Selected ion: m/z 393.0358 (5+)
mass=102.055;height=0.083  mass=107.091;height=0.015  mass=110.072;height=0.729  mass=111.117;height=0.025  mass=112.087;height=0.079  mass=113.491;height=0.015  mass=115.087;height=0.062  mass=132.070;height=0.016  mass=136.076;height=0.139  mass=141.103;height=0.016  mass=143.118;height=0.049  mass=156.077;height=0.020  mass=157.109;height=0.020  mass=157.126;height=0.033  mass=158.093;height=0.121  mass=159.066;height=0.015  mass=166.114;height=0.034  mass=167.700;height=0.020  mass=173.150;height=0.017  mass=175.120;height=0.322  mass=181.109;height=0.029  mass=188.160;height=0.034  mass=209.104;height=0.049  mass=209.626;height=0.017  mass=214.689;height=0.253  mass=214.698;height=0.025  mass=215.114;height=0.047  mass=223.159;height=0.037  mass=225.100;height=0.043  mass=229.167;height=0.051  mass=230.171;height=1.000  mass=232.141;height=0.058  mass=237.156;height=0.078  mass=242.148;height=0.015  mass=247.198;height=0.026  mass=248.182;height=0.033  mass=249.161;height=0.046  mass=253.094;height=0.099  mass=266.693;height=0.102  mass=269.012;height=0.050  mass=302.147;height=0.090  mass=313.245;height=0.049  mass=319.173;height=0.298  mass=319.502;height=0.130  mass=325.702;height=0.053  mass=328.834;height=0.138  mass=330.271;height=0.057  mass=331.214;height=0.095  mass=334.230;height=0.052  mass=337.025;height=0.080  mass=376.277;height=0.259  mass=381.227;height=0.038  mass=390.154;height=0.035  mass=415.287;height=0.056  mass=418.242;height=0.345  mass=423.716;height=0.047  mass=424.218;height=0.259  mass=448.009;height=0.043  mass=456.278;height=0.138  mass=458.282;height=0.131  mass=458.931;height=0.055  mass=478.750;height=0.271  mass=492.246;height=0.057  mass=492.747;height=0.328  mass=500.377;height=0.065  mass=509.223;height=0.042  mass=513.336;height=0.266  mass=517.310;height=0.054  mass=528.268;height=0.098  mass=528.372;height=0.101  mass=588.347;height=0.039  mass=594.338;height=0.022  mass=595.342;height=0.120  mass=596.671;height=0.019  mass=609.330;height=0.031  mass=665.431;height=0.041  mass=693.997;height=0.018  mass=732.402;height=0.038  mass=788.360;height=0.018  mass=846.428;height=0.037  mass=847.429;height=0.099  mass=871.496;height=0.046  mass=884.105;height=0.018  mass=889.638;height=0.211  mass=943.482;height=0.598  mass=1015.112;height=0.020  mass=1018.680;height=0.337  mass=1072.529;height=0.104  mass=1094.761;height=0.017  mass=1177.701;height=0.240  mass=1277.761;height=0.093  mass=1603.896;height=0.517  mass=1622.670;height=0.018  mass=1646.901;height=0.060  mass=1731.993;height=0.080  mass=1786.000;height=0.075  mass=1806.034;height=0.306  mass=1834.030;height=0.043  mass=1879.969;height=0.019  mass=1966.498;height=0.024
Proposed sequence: [TMT6plex]-SRPNSGDEK[TMT6plex]RK[TMT6plex]
ID confidence: 99%
Next best: none close
PTMs: a TMT 6/10/11-plex tag on the N-terminus, a TMT 6/10/11-plex tag on K9 and a TMT 6/10/11-plex tag on K11; Chemical formula: C74[13C]12H148N23[15N]3O25; Calculated monoisotopic mass: 1960.1423 Da; Precursor mass error: +0.2 ppm; Explained intensity: 28%; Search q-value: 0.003; Protein's organism: Homo sapiens; Neutral mass: 1960.143 Da; Residues whose order the peaks leave open: S1-R2, P3-N4, S5-D7
Assignments:
102.055: Imm-E
112.087: Imm-R-NH3
230.171: intact tag
237.156: b(2) 2+
266.693: y(2) 2+
376.277: y(1)
456.278: b(2)-NH3
889.638: y(3)
943.482: b(7)
1018.680: y(4)
1072.529: b(8)
1277.761: y(7)

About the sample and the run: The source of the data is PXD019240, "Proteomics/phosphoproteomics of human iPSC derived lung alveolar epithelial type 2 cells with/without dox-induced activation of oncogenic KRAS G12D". The material is from Homo sapiens. Recorded for this sample: strain: iPSC line with NKX2-1 GFP and SFTPC tdTomato reporters; material: iPSC-derived alveolar epithelial type 2 cells; genotype: doxycycline-inducible KRAS G12D in AAVS1; extract: whole proteome; tmt mix: doxycycline vs vehicle. Proteins were digested with trypsin. Tandem mass spectra were obtained on Q Exactive HF-X. Fragments with a clear isotope pattern were recalculated as singly charged ions.